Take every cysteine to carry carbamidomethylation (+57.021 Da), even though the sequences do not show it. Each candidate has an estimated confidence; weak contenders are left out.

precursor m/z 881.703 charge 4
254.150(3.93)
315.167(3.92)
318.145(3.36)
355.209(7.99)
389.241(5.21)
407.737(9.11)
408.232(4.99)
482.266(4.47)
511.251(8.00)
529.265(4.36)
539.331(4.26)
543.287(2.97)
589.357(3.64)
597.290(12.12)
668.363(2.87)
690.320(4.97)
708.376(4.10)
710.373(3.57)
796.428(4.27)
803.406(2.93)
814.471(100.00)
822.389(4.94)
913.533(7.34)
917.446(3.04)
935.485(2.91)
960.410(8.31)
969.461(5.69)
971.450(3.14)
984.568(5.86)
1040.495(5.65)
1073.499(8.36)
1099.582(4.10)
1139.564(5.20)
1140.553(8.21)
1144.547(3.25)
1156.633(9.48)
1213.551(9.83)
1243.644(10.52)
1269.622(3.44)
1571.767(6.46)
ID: EATNLCN(+0.98)GVLASLNLPAALEDLSGDAVPQSILEK
Estimated confidence: 85%
Mods: deamidation on N7
Chemical formula: C151H251N39O55S
Calculated mass: 3522.7763 Da
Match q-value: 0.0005
From protein: Programmed cell death 6-interacting protein (pdcd6ip, A0A8M2B6D5)
Protein positions: 389-422
Fragment matches: y3 389.24, y5 589.36, y7 814.47, y7++ 407.74, y8 913.53, y9 984.57, y10 1099.58, y11 1156.63, y12 1243.64, b5 529.27, b9 960.41, b10 1073.50, b11 1144.55, b15 1571.77, b5-H2O 511.25, b12-H2O 1213.55, internal SLN 315.17, internal PAALED 597.29, internal PQSILE 668.36

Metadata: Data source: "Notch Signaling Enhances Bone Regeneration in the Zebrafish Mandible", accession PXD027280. Taxonomy: Danio rerio. The study asks how Notch signaling affects bone regeneration after mandibular injury in zebrafish, using pharmacological Notch inhibition and conditional transgenic Notch stimulation. Proteomics of the regenerating mandible tissue was used to examine how Notch shapes the metabolic landscape of the callus. Recorded for this sample: material: regenerating mandible tissue. For digestion, trypsin was used. Instrument: Q Exactive HF. Peaks come from MaxQuant's processed lists, in which most multiply charged fragments are given as 1+.